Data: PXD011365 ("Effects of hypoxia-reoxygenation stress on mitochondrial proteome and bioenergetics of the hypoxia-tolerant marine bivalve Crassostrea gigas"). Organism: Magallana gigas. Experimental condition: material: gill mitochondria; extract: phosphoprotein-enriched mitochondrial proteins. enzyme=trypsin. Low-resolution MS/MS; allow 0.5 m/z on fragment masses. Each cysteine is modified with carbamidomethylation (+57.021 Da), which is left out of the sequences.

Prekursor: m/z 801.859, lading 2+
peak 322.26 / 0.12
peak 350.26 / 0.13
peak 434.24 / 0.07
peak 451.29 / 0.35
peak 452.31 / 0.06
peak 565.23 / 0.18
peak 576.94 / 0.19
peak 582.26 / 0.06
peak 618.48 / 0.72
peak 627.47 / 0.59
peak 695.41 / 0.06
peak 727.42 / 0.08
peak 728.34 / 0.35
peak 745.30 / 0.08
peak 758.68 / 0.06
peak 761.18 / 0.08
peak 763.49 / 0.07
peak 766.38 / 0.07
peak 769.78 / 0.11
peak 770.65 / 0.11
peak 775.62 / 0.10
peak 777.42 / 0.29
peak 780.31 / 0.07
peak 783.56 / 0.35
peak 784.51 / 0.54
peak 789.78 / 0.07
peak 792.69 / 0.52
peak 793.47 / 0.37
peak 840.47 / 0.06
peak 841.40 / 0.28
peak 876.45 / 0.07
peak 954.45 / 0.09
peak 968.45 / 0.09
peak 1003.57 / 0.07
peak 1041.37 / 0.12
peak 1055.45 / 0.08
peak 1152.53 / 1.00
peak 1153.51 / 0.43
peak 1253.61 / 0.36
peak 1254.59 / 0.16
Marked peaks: 322.26 -> a2 | 350.26 -> b2 | 434.24 -> b3-NH3 | 451.29 -> b3 | 452.31 -> b3 13C | 565.23 -> y5-NH3 | 576.94 -> y11^2 | 582.26 -> y5 | 618.48 -> y12-H2O^2 | 627.47 -> y12^2 | 695.41 -> y6 | 792.69 -> prec-H2O^2 | 968.45 -> y9 | 1003.57 -> b9-H2O | 1055.45 -> y10 | 1152.53 -> y11 | 1153.51 -> y11 13C | 1253.61 -> y12 | 1254.59 -> y12 13C
Hits: {"WYTPSGSEIM(+15.99)SSNK": "90%"}
Mods: oxidation on M10
Formula: C69H103N17O25S
Share of listed intensity explained: 60%
Backbone bonds with an ion: 6 of 13
Precursor neutral mass: 1601.703 Da
Residues the ladder does not order: W1-Y2, G6-E8, M10-K14